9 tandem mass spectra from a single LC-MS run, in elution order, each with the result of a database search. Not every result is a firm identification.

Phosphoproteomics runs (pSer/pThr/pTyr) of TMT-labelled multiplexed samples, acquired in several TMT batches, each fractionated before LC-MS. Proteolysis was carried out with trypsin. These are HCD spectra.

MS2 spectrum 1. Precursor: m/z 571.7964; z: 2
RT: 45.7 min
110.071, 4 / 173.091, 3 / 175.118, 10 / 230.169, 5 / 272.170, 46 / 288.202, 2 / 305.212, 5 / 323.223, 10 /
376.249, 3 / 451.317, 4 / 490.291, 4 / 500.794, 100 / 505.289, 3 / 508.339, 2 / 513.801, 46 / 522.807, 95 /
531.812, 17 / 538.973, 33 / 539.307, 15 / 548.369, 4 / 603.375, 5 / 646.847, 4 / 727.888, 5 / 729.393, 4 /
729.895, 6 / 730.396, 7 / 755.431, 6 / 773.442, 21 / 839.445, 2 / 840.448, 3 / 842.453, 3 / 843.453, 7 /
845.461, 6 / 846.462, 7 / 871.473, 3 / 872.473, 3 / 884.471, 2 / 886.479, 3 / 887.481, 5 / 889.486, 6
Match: [TMTpro]-ANLTS[Phospho]PR
Probability correct: 0.95
Could also be: none
Mods: a TMTpro tag on the N-terminus and phosphorylation on S5
Peak annotations:
y1	175.118
y2	272.170
b1	376.249
b2	490.291
b3	603.375
b5-98	773.442
parent-98(2+)	522.807
cleaved tag	305.212

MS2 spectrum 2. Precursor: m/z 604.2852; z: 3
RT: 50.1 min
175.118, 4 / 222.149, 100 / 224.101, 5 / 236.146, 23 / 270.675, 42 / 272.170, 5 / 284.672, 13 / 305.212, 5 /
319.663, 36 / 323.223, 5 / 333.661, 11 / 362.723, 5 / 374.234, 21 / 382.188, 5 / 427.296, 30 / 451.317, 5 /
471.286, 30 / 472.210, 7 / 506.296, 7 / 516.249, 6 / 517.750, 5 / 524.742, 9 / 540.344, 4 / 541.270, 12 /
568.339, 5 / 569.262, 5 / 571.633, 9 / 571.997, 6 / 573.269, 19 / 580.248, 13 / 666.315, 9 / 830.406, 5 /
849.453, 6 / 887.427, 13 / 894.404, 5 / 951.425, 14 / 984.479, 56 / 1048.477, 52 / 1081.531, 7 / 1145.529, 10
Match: [TMTpro]-S[Phospho]PPPPGGGSLGM[Oxidation]NSR
Probability correct: 0.99
Could also be: none
Mods: a TMTpro tag on the N-terminus, phosphorylation on S1 and oxidation on M12
Peak annotations:
y1	175.118
y5	580.248
y9	894.404
y10	951.425
y11	1048.477
y11(2+)	524.742
y12	1145.529
y12(2+)	573.269
b1	472.210
b2	569.262
b3	666.315
y5-64	516.249
y9-64	830.406
y10-64	887.427
y11-64	984.479
y12-64	1081.531
b2-98	471.286
b3-98	568.339
a2	541.270
cleaved tag	305.212

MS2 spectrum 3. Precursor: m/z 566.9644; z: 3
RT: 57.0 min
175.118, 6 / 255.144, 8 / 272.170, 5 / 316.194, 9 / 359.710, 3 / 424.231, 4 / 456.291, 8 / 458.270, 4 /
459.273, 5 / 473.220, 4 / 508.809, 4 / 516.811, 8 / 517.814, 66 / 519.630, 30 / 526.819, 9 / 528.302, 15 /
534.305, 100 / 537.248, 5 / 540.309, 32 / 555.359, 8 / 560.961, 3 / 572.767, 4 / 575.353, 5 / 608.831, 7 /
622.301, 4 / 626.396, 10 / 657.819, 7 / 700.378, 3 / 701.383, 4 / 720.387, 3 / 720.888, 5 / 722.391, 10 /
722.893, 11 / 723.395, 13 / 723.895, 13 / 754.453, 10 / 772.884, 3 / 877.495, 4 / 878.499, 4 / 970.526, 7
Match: [TMTpro]-RTS[Phospho]SEQAVALPR
Probability correct: 0.80
Could also be: [TMTpro]-RT[Phospho]SSEQAVALPR (0.20)
Peak annotations (best match):
y1	175.118
y2	272.170
y4	456.291
y5	555.359
y6	626.396
y7	754.453
y9	970.526
b5(2+)	473.220
b6(2+)	537.248
b7(2+)	572.767
b8(2+)	622.301
b9(2+)	657.819
y2-17	255.144
b3-98(2+)	316.194
b4-98(2+)	359.710
b5-98(2+)	424.231
b9-98(2+)	608.831
parent-98(3+)	534.305
parent-18(3+)	560.961

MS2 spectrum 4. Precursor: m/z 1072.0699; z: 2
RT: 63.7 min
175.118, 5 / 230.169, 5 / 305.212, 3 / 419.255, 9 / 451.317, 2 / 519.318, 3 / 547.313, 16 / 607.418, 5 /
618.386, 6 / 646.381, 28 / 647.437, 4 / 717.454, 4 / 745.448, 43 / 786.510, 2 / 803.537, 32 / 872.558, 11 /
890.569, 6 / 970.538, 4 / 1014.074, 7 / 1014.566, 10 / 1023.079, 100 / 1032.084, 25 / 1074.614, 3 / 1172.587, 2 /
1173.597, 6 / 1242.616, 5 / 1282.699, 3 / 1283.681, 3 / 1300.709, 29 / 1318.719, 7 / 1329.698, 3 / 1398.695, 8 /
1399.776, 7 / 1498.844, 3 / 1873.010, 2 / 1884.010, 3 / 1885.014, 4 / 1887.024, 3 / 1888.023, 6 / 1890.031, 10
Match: [TMTpro]-NQVVPESDS[Phospho]PVK[TMTpro]R
Probability correct: 0.99
Could also be: none
Mods: a TMTpro tag on the N-terminus, phosphorylation on S9 and a TMTpro tag on K12
Peak annotations:
y1	175.118
y2	607.418
y4	803.537
y5	970.538
y7	1172.587
y9	1398.695
b1	419.255
b2	547.313
b3	646.381
b4	745.448
b8	1173.597
y4-17	786.510
y5-98	872.558
y7-98	1074.614
y9-98	1300.709
y10-98	1399.776
y11-98	1498.844
b9-98	1242.616
a2	519.318
a3	618.386
a4	717.454
parent-98(2+)	1023.079
cleaved tag	305.212

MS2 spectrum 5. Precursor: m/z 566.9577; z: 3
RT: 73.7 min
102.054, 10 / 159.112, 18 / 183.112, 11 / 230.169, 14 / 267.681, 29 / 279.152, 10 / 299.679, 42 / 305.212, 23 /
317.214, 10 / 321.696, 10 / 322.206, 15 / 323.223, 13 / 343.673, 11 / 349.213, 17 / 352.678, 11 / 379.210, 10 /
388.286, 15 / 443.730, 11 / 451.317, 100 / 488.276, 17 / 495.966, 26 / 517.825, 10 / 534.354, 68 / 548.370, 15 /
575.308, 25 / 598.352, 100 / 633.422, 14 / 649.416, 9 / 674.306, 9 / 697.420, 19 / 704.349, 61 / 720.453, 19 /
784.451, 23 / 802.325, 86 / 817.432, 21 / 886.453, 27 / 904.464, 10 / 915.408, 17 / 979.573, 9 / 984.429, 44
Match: [TMTpro]-NS[Phospho]SELSVM[Oxidation]K[TMTpro]
Probability correct: 0.85
Could also be: [TMTpro]-NSS[Phospho]ELSVM[Oxidation]K[TMTpro] (0.10)
Mods: a TMTpro tag on the N-terminus, phosphorylation on S2, oxidation on M8 and a TMTpro tag on K9
Peak annotations (best match):
y1	451.317
y2	598.352
y2(2+)	299.679
y3	697.420
y3(2+)	349.213
y4	784.451
b4	802.325
b5	915.408
y2-64	534.354
y2-64(2+)	267.681
y3-64	633.422
y3-64(2+)	317.214
y4-64	720.453
b2-98	488.276
b3-98	575.308
b4-98	704.349
b5-98	817.432
b6-98	904.464
b6-18	984.429
immonium E	102.054
cleaved tag	305.212

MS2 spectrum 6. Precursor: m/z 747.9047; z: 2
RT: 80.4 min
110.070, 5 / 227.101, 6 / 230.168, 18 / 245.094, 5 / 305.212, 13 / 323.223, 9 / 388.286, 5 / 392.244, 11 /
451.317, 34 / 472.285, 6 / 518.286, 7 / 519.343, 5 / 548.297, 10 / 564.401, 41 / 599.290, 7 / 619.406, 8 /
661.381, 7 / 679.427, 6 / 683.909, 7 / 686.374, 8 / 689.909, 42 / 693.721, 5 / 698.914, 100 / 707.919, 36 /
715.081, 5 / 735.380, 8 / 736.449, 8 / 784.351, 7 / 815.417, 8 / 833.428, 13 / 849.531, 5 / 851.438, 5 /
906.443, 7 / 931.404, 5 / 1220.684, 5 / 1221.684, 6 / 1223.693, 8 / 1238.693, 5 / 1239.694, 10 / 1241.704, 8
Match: [TMTpro]-SLGS[Phospho]SDLK[TMTpro]
Probability correct: 0.45
Could also be: [TMTpro]-SLGSS[Phospho]DLK[TMTpro] (0.45)
Peak annotations (best match):
y1	451.317
y2	564.401
y3	679.427
b1	392.244
b6	931.404
b6-98	833.428
parent-98(2+)	698.914
cleaved tag	305.212

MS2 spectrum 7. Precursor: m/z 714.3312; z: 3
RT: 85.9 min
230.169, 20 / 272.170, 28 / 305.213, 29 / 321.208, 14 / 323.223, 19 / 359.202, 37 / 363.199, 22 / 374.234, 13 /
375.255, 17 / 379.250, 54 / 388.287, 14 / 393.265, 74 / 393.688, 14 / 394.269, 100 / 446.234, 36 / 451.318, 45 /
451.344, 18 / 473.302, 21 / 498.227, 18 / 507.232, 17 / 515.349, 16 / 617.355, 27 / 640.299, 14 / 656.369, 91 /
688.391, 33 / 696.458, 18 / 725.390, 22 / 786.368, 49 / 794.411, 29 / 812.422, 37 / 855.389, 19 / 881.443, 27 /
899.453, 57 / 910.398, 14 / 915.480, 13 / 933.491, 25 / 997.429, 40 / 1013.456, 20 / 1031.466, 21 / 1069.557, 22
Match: [TMTpro]-S[Phospho]VSGASTGLSSS[Phospho]PLSSPR
Probability correct: 0.90
Could also be: [TMTpro]-SVS[Phospho]GASTGLSSS[Phospho]PLSSPR (0.05)
Mods: a TMTpro tag on the N-terminus, phosphorylation on S1 and phosphorylation on S12
Peak annotations (best match):
y2	272.170
y3	359.202
y4	446.234
y6	656.369
y8	910.398
y9	997.429
b5	786.368
b8	1031.466
y7-98	725.390
y7-98(2+)	363.199
y8-98	812.422
y9-98	899.453
y11-98	1069.557
b2-98	473.302
b3-18	640.299
b4-98	617.355
b5-98	688.391
b6-18	855.389
b8-98	933.491
b8-18	1013.456
cleaved tag	305.213

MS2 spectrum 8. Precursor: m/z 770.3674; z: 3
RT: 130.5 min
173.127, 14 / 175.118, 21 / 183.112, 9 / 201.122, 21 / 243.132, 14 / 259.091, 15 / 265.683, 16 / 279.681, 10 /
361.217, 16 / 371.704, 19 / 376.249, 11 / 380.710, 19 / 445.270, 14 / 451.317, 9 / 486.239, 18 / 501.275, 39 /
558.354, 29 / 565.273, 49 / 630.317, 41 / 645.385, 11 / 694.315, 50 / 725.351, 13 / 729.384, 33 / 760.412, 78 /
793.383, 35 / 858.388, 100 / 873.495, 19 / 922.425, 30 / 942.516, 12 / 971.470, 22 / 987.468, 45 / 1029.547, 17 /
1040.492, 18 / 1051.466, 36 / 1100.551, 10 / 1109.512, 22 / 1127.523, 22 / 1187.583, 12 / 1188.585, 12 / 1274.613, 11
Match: [TMTpro]-AS[Phospho]LSDLSSLEEVEGM[Oxidation]SVR
Probability correct: 0.99
Could also be: none
Mods: a TMTpro tag on the N-terminus, phosphorylation on S2 and oxidation on M15
Peak annotations:
y1	175.118
y3	361.217
y5	565.273
y6	694.315
y7	793.383
y8	922.425
y9	1051.466
b1	376.249
b5	858.388
b6	971.470
y5-64	501.275
y6-64	630.317
y7-64	729.384
y9-64	987.468
y10-64	1100.551
y11-64	1187.583
y12-64	1274.613
b2-98	445.270
b3-98	558.354
b4-98	645.385
b4-18	725.351
b5-98	760.412
b6-98	873.495
b7-18	1040.492
b8-18	1127.523
int. LS-28	173.127
int. LS-18	183.112
int. LS	201.122
int. LE	243.132
int. EE	259.091
y11-64+i	1188.585

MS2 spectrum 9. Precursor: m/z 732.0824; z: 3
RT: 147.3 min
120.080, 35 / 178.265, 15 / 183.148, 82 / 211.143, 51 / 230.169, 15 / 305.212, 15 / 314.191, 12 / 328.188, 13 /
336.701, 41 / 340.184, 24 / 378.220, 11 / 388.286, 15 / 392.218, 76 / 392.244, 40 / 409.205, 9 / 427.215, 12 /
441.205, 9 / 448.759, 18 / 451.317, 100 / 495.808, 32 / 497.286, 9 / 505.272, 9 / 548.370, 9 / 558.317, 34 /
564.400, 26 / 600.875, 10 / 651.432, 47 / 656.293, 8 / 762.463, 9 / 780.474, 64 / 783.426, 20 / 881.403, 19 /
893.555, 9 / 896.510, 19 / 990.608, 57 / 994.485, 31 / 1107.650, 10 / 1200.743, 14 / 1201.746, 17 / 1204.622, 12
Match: [TMTpro]-SPS[Phospho]PQLPLPIESIK[TMTpro]
Probability correct: 0.98
Could also be: none
Mods: a TMTpro tag on the N-terminus, phosphorylation on S3 and a TMTpro tag on K14
Peak annotations:
y1	451.317
y2	564.400
y3	651.432
y4	780.474
y5	893.555
y6	990.608
y6(2+)	495.808
y8	1200.743
y8(2+)	600.875
b1	392.244
b3	656.293
b5	881.403
b6	994.485
b8	1204.622
y4-18	762.463
b3-98	558.317
b5-98	783.426
b6-98	896.510
int. LP-28	183.148
int. LP	211.143
int. PIE	340.184
int. PIES	427.215
cleaved tag	305.212
y8+i	1201.746